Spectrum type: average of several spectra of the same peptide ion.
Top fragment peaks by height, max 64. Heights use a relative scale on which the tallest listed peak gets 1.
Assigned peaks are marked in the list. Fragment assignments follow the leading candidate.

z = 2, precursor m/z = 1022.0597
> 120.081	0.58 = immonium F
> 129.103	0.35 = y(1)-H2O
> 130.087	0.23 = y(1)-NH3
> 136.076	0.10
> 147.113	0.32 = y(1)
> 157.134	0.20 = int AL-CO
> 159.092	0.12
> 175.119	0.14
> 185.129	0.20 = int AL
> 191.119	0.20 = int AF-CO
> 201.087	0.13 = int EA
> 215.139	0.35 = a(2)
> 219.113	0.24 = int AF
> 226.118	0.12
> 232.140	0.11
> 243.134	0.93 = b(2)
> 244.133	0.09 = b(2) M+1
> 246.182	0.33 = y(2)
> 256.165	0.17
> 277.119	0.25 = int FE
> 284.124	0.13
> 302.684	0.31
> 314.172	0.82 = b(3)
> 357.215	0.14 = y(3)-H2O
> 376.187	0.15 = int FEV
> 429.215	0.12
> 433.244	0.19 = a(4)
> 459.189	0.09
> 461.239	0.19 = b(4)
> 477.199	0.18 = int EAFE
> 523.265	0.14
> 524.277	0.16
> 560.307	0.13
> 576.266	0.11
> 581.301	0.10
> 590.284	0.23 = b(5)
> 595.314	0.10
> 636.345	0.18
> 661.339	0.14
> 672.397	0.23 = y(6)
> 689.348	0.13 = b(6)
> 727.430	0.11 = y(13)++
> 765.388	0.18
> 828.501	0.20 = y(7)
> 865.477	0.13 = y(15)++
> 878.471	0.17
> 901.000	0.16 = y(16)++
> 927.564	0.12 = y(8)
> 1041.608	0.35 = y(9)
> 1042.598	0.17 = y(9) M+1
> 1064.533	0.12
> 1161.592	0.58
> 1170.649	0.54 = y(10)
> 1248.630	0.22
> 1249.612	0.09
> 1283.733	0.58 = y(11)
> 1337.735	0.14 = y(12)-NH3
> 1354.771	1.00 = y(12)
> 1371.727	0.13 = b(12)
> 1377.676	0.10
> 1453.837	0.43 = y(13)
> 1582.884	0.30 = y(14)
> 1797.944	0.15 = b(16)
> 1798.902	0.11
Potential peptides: {"LEAFEVALENVRPTVEVK": "99%"}
Modified residues: none
Matched intensity: 74%
Source protein: Small ribosomal subunit protein uS7 (rpsG, P02359)

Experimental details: The sample material stems from Escherichia coli. Fragmentation = HCD.